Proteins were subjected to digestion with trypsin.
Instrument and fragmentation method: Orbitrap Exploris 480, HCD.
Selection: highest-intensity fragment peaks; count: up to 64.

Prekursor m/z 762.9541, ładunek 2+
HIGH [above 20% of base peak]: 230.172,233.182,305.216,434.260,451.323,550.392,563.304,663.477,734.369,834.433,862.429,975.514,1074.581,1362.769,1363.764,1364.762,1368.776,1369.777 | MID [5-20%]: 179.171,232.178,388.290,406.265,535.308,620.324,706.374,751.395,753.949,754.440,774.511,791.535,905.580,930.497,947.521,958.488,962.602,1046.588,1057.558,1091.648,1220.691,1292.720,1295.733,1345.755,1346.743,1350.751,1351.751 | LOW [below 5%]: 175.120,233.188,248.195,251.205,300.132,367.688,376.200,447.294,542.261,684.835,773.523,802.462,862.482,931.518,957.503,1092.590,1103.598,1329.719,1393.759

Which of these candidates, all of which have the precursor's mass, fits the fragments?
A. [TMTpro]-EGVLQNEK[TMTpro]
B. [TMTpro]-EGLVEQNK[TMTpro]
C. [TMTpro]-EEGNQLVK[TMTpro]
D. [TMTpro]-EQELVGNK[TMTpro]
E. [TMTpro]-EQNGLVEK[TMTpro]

C fits best.

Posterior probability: 0.99
Interpreted peaks:
- y1, 451.323
- y2, 550.392
- y3, 663.477
- y4, 791.535
- y5, 905.580
- y6, 962.602
- y7, 1091.648
- b1, 434.260
- b2, 563.304
- b3, 620.324
- b4, 734.369
- b5, 862.429
- b6, 975.514
- b7, 1074.581
- y4-H2O, 773.523
- y4-NH3, 774.511
- b6-H2O, 957.503
- b6-NH3, 958.488
- b7-NH3, 1057.558
- a1, 406.265
- a2, 535.308
- a4, 706.374
- a5, 834.433
- a6, 947.521
- a7, 1046.588
- prec-H2O^2+, 753.949
- prec-NH3^2+, 754.440
- internal GNQ, 300.132
- tag ion, 305.216